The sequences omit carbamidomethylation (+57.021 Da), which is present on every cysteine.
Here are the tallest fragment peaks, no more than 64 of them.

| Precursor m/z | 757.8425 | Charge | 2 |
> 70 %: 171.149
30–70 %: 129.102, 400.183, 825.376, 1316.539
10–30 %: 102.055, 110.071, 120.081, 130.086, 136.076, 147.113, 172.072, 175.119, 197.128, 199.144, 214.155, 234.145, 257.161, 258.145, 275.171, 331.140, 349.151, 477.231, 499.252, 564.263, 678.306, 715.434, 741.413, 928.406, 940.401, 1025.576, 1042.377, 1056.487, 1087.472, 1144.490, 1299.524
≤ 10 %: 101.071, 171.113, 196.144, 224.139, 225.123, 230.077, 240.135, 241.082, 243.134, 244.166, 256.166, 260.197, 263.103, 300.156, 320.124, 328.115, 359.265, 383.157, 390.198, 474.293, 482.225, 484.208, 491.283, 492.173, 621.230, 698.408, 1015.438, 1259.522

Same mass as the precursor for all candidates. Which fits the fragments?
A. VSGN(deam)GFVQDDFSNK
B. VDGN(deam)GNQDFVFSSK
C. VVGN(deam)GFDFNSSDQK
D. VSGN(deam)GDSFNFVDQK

C, VVGN(deam)GFDFNSSDQK. Matches (b and y ions) = 1 for A, 2 for B, 14 for C and 3 for D.

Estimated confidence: 0.99
Peak identities: {"a2": 171.149, "y1-H2O": 129.102, "y12": 1316.539, "y7": 825.376, "y8": 940.401, "b2": 199.144, "y10": 1144.490, "y1": 147.113, "y5": 564.263, "y6": 678.306, "F immonium": 120.081, "y2-NH3": 258.145, "y2": 275.171, "y1-NH3": 130.086, "FNS internal": 349.151, "FNS-H2O internal": 331.140, "y2-H2O": 257.161, "y12-NH3": 1299.524, "y4": 477.231, "y9": 1087.472, "y11": 1259.522, "b3": 256.166, "Q immonium": 101.071, "y3": 390.198, "FD internal": 263.103, "GN(deam)G internal": 230.077, "N(deam)GF internal": 320.124}